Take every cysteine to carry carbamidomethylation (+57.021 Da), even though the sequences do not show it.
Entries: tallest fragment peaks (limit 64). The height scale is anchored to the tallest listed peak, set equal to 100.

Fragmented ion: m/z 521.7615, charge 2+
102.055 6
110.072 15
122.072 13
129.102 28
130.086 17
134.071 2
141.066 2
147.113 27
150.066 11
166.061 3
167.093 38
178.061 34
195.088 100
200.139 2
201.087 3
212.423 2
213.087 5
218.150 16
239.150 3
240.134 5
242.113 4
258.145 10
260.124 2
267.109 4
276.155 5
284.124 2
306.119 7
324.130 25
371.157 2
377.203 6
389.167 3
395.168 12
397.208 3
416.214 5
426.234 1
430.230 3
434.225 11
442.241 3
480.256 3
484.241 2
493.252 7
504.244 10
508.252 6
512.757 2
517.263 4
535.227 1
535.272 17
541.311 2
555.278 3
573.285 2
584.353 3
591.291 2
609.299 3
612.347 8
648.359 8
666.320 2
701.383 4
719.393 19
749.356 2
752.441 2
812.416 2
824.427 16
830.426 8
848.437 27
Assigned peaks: y1 at 147.113, y2 at 276.155, y3 at 377.203, y4 at 434.225, y5 at 535.272, y6 at 648.359, y7 at 719.393, y8 at 848.437, y9++ at 493.252, b2 at 195.088, b3 at 324.130, b4 at 395.168, b5 at 508.252, b6 at 609.299, b7 at 666.320, y1-H2O at 129.102, y1-NH3 at 130.086, y2-H2O at 258.145, y4-H2O at 416.214, y5-H2O at 517.263, y7-H2O at 701.383, y8-H2O at 830.426, y9-H2O++ at 484.241, b3-H2O at 306.119, b6-H2O at 591.291, b8-H2O at 749.356, a2 at 167.093, a5 at 480.256, parent-H2O++ at 512.757, int EA at 201.087, int TGT-H2O at 242.113, int TGT at 260.124, int HE at 267.109, int TGTE at 389.167, immonium E at 102.055, immonium H at 110.072
Proposed peptide: GHEALTGTEK - confident
Chemical formula: C43H71N13O17 | Calculated mass: 1041.5091 Da | Share of listed intensity explained: 73% | Bonds covered: 9 of 9 | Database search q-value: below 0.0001 | Protein match: Myelin proteolipid protein (PLP1, P60201) | Location: 36-45 | Cleavage: one end was not made by the enzyme | Order not fixed by the main ion series: none

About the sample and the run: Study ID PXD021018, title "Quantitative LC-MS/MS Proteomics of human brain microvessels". organism=Homo sapiens. Sample conditions: material: brain microvessels; extract: tryptic peptides (FASP). Proteolytic enzyme: trypsin. Tandem mass spectra were obtained on Q Exactive HF by means of HCD fragmentation.